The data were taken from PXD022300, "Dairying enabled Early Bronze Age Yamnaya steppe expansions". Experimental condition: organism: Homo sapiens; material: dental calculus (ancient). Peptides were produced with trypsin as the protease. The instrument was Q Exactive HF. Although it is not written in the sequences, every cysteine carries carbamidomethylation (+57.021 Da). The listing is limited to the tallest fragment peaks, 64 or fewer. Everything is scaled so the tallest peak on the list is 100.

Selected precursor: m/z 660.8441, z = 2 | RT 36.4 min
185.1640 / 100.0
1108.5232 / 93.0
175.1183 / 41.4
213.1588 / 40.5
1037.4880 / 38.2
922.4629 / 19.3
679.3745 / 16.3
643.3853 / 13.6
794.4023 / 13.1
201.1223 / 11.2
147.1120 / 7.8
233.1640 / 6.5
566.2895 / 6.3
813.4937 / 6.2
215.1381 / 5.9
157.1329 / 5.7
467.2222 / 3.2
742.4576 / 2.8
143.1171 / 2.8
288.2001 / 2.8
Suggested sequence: VLADGADLVYER
Match probability: 0.50
Also possible: VIADGADLVYER (0.50)
The sequence fits with Ile and with Leu.
Neutral mass: 1319.674 Da
Peak assignments for the first candidate:
y1	175.1183
a2	185.1640
b2	213.1588
y3	467.2222
y4	566.2895
y5	679.3745
y6	794.4023
y8	922.4629
y9	1037.4880
y10	1108.5232